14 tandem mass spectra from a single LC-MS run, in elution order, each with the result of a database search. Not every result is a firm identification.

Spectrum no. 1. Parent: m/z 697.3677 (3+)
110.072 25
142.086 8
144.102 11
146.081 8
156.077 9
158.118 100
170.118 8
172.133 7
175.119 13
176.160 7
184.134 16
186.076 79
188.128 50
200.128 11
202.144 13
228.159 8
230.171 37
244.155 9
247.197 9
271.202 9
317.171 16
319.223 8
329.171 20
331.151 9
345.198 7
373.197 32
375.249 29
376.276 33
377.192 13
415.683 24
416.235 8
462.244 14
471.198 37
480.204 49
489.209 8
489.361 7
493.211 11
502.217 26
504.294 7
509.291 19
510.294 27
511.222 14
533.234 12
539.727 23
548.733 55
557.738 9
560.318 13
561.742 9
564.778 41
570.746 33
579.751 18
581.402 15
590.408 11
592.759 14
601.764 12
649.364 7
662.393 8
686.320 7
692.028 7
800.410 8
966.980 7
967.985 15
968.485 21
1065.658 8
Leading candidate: (tmt)-GETSGRVDD(-h2o)NEETIK(tmt) [20%]; or (tmt)-GETSGRVD(-h2o)DNEETIK(tmt) [20%]
Localization is not certain.
Peak annotations for the leading candidate: 230.171 = cleaved tag, 376.276 = y1, 416.235 = b2, 489.361 = y2, 564.778 = b9++, 590.408 = y3, 686.320 = b11++, 800.410 = b6-NH3

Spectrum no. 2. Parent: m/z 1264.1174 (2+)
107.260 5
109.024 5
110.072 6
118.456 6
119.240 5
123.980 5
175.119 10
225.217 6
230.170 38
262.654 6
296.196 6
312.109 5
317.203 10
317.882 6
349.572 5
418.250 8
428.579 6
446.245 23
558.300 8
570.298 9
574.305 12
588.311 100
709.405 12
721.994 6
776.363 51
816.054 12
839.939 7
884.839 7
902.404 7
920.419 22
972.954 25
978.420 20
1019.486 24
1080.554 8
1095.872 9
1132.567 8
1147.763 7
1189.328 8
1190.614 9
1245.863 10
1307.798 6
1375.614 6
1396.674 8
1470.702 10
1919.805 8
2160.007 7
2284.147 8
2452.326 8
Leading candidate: (tmt)-SEQSN(deam)GSVLHEAAAAAADSPAGTR [90%]
Mods: a TMT 6/10/11-plex tag on the N-terminus and deamidation on N5
Precursor error: +2.1 ppm
Bonds covered: 9 of 23
Protein: Junctophilin-1 (Jph1, Q9ET80)
Protein positions: 168-191
Peak annotations: 110.072 = immonium H, 175.119 = y1, 230.170 = cleaved tag, 317.203 = b1, 418.250 = a2, 446.245 = b2, 570.298 = y6-H2O, 574.305 = b3, 588.311 = y6, 776.363 = b5, 902.404 = b7-H2O, 920.419 = b7, 1019.486 = b8, 1132.567 = b9

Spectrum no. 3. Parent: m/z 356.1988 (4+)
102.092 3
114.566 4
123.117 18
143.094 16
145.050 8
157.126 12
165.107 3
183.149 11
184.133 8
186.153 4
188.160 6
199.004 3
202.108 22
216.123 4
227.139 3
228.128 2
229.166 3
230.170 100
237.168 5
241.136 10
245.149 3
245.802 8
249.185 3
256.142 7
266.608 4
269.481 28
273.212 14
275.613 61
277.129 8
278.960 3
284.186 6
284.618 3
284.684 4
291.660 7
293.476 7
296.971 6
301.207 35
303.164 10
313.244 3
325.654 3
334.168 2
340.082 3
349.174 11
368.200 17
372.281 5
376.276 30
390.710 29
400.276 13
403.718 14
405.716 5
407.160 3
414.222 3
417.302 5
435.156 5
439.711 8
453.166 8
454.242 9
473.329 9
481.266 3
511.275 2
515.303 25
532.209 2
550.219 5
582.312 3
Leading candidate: unidentified

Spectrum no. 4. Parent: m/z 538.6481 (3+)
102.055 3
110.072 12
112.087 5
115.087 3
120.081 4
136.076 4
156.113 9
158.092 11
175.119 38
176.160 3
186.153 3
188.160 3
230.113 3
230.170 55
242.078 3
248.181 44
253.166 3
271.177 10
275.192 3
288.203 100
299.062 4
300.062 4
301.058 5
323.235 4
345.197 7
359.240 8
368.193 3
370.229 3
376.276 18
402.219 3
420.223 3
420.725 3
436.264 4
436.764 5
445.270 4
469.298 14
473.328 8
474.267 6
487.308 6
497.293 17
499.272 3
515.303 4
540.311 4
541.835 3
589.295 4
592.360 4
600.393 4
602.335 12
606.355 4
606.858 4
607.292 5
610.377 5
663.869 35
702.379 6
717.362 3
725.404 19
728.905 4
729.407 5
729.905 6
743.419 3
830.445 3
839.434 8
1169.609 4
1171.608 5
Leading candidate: (tmt)-DGIID(-h2o)K(tmt)EDLR [35%]
Peak annotations: 102.055 = immonium E, 112.087 = immonium R-NH3, 158.092 = y1-NH3, 175.119 = y1, 230.170 = cleaved tag, 271.177 = y2-NH3, 288.203 = y2, 345.197 = b1, 402.219 = b2, 436.264 = y5-H2O++, 445.270 = y5++, 487.308 = a3, 497.293 = b3-H2O, 515.303 = b3, 541.835 = b6++, 602.335 = int K(tmt)ED, 606.355 = b7++, 606.858 = y8++, 610.377 = b4-H2O, 663.869 = b8++, 725.404 = b5

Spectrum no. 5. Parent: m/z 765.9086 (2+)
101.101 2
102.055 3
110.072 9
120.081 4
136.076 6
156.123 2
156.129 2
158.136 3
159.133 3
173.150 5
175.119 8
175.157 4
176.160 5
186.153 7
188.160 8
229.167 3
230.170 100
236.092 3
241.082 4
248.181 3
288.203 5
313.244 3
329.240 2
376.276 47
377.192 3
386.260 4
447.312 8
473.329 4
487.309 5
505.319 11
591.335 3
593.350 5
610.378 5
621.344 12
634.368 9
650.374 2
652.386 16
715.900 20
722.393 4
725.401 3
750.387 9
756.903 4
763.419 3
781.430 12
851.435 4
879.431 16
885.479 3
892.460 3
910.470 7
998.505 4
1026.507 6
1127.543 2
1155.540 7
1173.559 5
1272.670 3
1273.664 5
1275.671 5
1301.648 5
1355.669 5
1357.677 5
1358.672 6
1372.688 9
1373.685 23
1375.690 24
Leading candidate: (tmt)-YK(succ)EEFEK(tmt) [90%]
Mods: a TMT 6/10/11-plex tag on the N-terminus, succinylation on K2 and a TMT 6/10/11-plex tag on K7
Precursor error: +0.5 ppm
Bonds covered: 5 of 6
Protein: LIM and SH3 domain protein 1 (Lasp1, Q61792)
Protein positions: 86-92
Peak annotations: 102.055 = immonium E, 120.081 = immonium F, 136.076 = immonium Y, 230.170 = cleaved tag, 376.276 = y1, 487.309 = y2-H2O, 505.319 = y2, 593.350 = a2, 621.344 = b2, 652.386 = y3, 722.393 = a3, 750.387 = b3, 756.903 = precursor-H2O++, 763.419 = y4-H2O, 781.430 = y4, 851.435 = a4, 879.431 = b4, 892.460 = y5-H2O, 910.470 = y5, 998.505 = a5, 1026.507 = b5, 1127.543 = a6, 1155.540 = b6

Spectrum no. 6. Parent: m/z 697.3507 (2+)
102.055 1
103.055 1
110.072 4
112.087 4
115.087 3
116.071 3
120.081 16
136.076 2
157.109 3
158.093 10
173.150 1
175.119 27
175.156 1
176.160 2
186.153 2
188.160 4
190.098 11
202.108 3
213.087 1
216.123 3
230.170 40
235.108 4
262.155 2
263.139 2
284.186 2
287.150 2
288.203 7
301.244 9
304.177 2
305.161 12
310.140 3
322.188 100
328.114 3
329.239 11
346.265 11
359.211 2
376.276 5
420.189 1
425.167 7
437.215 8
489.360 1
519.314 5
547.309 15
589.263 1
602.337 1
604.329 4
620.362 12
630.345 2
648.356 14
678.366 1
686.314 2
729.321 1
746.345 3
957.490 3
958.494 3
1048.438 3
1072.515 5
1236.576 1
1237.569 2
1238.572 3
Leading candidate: (tmt)-VW(diox)TPPDDFR [90%]
Mods: a TMT 6/10/11-plex tag on the N-terminus and dioxidation on W2
Precursor error: -0.6 ppm
Bonds covered: 6 of 8
Protein: Large ribosomal subunit protein uL13m (Mrpl13, Q9D1P0)
Protein positions: 169-177
Peak annotations: 112.087 = immonium R-NH3, 120.081 = immonium F, 157.109 = y1-H2O, 158.093 = y1-NH3, 175.119 = y1, 213.087 = int PD, 230.170 = cleaved tag, 301.244 = a1, 304.177 = y2-H2O, 305.161 = y2-NH3, 310.140 = int PPD, 322.188 = y2, 328.114 = int PDD, 329.239 = b1, 420.189 = y3-NH3, 425.167 = int PPDD, 437.215 = y3, 519.314 = a2, 547.309 = b2, 620.362 = a3, 630.345 = b3-H2O, 648.356 = b3, 729.321 = y6-NH3, 746.345 = y6, 957.490 = b6, 958.494 = b6 isotope, 1048.438 = y8-NH3, 1072.515 = b7

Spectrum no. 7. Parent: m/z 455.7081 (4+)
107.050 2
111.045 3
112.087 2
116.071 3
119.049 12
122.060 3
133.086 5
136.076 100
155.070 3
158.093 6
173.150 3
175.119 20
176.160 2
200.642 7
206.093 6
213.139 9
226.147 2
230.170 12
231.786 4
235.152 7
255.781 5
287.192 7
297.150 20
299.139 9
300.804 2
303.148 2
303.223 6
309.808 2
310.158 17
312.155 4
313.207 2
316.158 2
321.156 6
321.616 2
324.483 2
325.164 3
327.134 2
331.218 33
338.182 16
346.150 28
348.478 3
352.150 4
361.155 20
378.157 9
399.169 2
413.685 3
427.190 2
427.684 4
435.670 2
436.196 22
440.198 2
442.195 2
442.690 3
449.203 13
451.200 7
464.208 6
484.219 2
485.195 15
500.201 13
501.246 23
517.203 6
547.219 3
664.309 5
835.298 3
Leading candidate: (tmt)-TPSPDYDLYYYR with a calcium ion in place of two protons (+37.947 Da); the site is not settled [90%]
Protein: Titin (Ttn, A2ASS6)
Protein positions: 33859-33870
Peak annotations: 112.087 = immonium R-NH3, 136.076 = immonium Y, 158.093 = y1-NH3, 175.119 = y1, 230.170 = cleaved tag, 303.223 = a1, 321.156 = y2-NH3, 327.134 = y9++++, 331.218 = b1, 338.182 = y2, 451.200 = precursor-H2O++++, 484.219 = y3-NH3, 501.246 = y3, 547.219 = y7++, 664.309 = y4

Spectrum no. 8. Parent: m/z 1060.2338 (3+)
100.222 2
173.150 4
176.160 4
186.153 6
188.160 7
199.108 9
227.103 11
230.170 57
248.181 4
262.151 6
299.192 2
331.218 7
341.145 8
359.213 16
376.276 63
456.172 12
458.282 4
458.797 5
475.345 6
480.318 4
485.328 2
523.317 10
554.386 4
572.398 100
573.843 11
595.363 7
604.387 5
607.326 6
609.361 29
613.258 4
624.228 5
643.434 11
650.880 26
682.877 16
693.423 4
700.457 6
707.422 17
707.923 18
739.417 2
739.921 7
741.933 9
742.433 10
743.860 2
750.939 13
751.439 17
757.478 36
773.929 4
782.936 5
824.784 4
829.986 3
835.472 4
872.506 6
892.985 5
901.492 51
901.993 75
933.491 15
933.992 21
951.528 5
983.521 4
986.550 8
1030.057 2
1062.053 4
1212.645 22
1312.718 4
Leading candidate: (tmt)-EVTK(tmt)ETAM(ox)LSWDVPENDGGAPVK(tmt) isolated at M+2 [99%]
Mods: a TMT 6/10/11-plex tag on the N-terminus, a TMT 6/10/11-plex tag on K4, oxidation on M8 and a TMT 6/10/11-plex tag on K23
Bonds covered: 19 of 22
Protein: Titin (Ttn, A2ASS6)
Protein positions: 28077-28099
Peak annotations: 199.108 = int PE-CO, 227.103 = int PE, 230.170 = cleaved tag, 331.218 = a1, 341.145 = int PEN, 359.213 = b1, 376.276 = y1, 456.172 = int PEND, 458.282 = b2, 458.797 = b4++, 475.345 = y2, 523.317 = b5++, 554.386 = y3-H2O, 572.398 = y3, 573.843 = b6++, 609.361 = b7++, 643.434 = y4, 682.877 = b8++, 700.457 = y5, 739.417 = b9++, 739.921 = b9++ isotope, 757.478 = y6, 773.929 = b10-H2O++, 782.936 = b10++, 872.506 = y7, 933.491 = b12++, 933.992 = b12++ isotope, 986.550 = y8, 1212.645 = y10

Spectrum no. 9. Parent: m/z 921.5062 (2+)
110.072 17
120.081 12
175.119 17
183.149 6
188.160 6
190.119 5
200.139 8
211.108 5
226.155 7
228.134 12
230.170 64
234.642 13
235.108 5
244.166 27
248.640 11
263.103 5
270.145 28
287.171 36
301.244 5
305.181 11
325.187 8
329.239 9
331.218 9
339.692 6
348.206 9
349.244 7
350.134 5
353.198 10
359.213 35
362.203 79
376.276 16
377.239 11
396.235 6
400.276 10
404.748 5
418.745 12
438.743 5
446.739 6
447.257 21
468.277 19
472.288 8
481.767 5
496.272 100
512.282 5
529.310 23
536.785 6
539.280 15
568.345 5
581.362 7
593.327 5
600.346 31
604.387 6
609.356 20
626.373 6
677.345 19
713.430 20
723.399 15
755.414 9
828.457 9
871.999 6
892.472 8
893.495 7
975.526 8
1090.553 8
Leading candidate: (tmt)-FANDATFEIK(succ)K(tmt) [40%]
Peak annotations: 120.081 = immonium F, 230.170 = cleaved tag, 349.244 = a1, 376.276 = y1, 377.239 = b1, 604.387 = y2, 677.345 = b4

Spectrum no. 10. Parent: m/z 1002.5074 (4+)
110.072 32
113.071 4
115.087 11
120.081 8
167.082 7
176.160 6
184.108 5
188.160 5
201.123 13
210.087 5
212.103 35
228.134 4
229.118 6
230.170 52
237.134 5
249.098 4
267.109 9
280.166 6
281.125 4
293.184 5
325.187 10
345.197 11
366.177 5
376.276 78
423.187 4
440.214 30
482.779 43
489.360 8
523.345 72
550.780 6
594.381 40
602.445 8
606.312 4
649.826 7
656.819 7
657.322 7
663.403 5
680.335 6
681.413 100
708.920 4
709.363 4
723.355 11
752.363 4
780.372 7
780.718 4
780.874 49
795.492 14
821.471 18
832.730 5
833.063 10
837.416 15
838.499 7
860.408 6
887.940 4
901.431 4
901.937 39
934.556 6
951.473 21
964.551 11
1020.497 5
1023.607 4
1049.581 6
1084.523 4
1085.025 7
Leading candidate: (tmt)-DK(tmt)FDSC(cam)SFDLEVHESTGTTPN(deam)IDIRSAFK(tmt) isolated at M+2 [50%]; or (tmt)-DK(tmt)FDSC(cam)SFDLEVHESTGTTPNIDIRSAFK(tmt) isolated at M+3 [35%]
The extra dalton could be deamidation or an isotope peak.
Protein: Myosin-binding protein C, slow-type (Mybpc1, A0A571BEN1)
Protein positions: 135-163
Peak annotations for the leading candidate: 110.072 = immonium H, 120.081 = immonium F, 201.123 = int DL-CO, 229.118 = int DL, 230.170 = cleaved tag, 237.134 = int VH, 249.098 = int HE-H2O, 267.109 = int HE, 345.197 = b1, 366.177 = int EVH, 376.276 = y1, 482.779 = b4++, 523.345 = y2, 594.381 = y3, 606.312 = b6++, 649.826 = b7++, 663.403 = y4-H2O, 680.335 = b13+++, 681.413 = y4, 723.355 = b8++, 752.363 = b15+++, 780.874 = b9++, 837.416 = b10++, 901.937 = b11++, 951.473 = b12++, 964.551 = b4, 1084.523 = b14++, 1085.025 = b14++ isotope

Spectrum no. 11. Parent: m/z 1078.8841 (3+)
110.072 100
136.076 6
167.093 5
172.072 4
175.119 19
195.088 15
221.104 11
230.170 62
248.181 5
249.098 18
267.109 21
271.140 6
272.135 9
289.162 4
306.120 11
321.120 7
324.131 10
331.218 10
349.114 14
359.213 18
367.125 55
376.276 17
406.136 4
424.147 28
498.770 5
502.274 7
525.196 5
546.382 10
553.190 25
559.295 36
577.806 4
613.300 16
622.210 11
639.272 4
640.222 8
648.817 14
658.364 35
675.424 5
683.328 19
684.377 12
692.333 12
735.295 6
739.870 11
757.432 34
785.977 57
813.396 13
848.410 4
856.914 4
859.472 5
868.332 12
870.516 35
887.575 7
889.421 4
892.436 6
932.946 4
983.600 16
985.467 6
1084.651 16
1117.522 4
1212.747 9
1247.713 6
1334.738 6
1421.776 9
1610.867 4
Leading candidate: (tmt)-EHGESLDK(succ)ASIESTSSYTLLVVGNVNR [85%]
Mods: a TMT 6/10/11-plex tag on the N-terminus and succinylation on K8
Precursor error: +1.5 ppm
Bonds covered: 18 of 26
Protein: Titin (Ttn, A2ASS6)
Protein positions: 23686-23712
Peak annotations: 110.072 = immonium H, 136.076 = immonium Y, 167.093 = int HG-CO, 172.072 = int GN, 175.119 = y1, 195.088 = int HG, 230.170 = cleaved tag, 271.140 = int VGN, 272.135 = y2-NH3, 289.162 = y2, 306.120 = int HGE-H2O, 324.131 = int HGE, 331.218 = a1, 359.213 = b1, 502.274 = y4, 559.295 = y5, 613.300 = b8++, 648.817 = b9++, 658.364 = y6, 683.328 = b10-H2O++, 692.333 = b10++, 739.870 = b11-H2O++, 757.432 = y7, 813.396 = b12++, 856.914 = b13++, 870.516 = y8, 983.600 = y9, 985.467 = b16-H2O++, 1084.651 = y10, 1117.522 = b18-H2O++, 1247.713 = y11, 1334.738 = y12, 1421.776 = y13

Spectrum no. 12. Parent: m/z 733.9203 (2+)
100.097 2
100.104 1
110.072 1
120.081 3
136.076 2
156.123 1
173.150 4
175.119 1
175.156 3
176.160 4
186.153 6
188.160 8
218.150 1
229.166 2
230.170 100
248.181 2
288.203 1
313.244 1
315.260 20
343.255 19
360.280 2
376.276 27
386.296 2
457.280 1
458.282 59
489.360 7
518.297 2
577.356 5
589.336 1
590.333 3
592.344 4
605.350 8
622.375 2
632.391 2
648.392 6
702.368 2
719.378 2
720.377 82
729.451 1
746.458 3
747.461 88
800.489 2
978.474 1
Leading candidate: (tmt)-IDFDE(-h2o)FLK(tmt) [90%]
Mods: a TMT 6/10/11-plex tag on the N-terminus, dehydration on E5 and a TMT 6/10/11-plex tag on K8
Precursor error: +2.6 ppm
Bonds covered: 6 of 7
Protein: Troponin C, skeletal muscle (Tnnc2, P20801)
Protein positions: 147-154
Peak annotations: 120.081 = immonium F, 230.170 = cleaved tag, 315.260 = a1, 343.255 = b1, 376.276 = y1, 458.282 = b2, 489.360 = y2, 577.356 = a3, 605.350 = b3, 702.368 = b4-H2O, 720.377 = b4, 729.451 = y4-H2O, 747.461 = y4, 978.474 = b6

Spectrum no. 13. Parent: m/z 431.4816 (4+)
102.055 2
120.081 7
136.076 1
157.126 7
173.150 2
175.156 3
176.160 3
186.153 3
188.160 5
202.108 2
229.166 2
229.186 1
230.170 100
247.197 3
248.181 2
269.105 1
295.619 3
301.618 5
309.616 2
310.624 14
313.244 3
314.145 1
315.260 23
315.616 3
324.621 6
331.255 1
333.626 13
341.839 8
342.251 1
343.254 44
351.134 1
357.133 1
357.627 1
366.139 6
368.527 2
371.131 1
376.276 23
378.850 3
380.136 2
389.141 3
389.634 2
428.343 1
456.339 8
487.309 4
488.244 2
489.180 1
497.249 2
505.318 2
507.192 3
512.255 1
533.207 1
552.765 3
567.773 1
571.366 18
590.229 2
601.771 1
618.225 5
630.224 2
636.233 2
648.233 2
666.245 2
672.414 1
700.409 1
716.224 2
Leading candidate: (tmt)-LLDEVFFSEK(tmt) and a calcium ion in place of two protons (+37.947 Da), position not fixed by the fragments [90%]
Protein: Proteasome subunit alpha type-4 (Psma4, Q9R1P0)
Protein positions: 55-64
Peak annotations: 102.055 = immonium E, 120.081 = immonium F, 230.170 = cleaved tag, 315.260 = a1, 343.254 = b1, 376.276 = y1, 428.343 = a2, 456.339 = b2, 512.255 = y6++, 567.773 = y7-H2O++, 571.366 = b3, 672.414 = a4, 700.409 = b4

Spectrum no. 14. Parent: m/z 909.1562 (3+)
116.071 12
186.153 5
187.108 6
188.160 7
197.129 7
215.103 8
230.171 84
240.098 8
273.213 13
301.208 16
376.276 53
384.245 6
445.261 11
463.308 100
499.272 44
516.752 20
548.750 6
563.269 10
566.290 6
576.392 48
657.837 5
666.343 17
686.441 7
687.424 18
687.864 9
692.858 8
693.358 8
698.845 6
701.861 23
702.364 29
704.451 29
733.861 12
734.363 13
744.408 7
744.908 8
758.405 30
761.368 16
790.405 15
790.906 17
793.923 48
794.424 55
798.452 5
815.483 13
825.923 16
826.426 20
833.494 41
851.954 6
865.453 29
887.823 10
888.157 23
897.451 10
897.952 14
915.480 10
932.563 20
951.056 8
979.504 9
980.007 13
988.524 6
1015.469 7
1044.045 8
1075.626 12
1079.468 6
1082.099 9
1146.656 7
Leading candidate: (tmt)-AM(ox)DFDRDVLSALAE(me)VEQLSK(tmt) [90%]
Mods: a TMT 6/10/11-plex tag on the N-terminus, oxidation on M2, methylation on E14 and a TMT 6/10/11-plex tag on K20
Precursor error: +2.1 ppm
Bonds covered: 13 of 19
Protein: Laminin subunit beta-1 (Lamb1, P02469)
Protein positions: 1444-1463
Peak annotations: 187.108 = int DV-CO, 215.103 = int DV, 230.171 = cleaved tag, 273.213 = a1, 301.208 = b1, 376.276 = y1, 384.245 = b2-CH4SO, 463.308 = y2, 499.272 = b3-CH4SO, 548.750 = b7++, 563.269 = b3, 576.392 = y3, 686.441 = y4-H2O, 687.424 = y4-NH3, 704.451 = y4, 733.861 = b11++, 734.363 = b11++ isotope, 761.368 = b5-CH4SO, 790.405 = b12++, 790.906 = b12++ isotope, 815.483 = y13++, 825.923 = b13++, 826.426 = b13++ isotope, 833.494 = y5, 887.823 = precursor-CH4SO+++, 888.157 = precursor-CH4SO+++ isotope, 897.451 = b14++, 897.952 = b14++ isotope, 932.563 = y6, 951.056 = y15++, 1075.626 = y7, 1079.468 = b7-NH3, 1082.099 = y17++, 1146.656 = y8

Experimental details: Sample from Mus musculus. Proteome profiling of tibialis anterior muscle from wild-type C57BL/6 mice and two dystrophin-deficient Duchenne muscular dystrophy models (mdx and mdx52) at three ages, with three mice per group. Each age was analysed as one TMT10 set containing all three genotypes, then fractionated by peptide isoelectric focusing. Sample details: strain: C57BL/6 background; material: tibialis anterior muscle; health: mixed: healthy and Duchenne muscular dystrophy models; multiplexed genotypes: wild type, mdx, mdx52 (3 mice each); fraction: IEF fraction 28. Cleavage enzyme: trypsin. MS instrument: Q Exactive | fragmentation: HCD.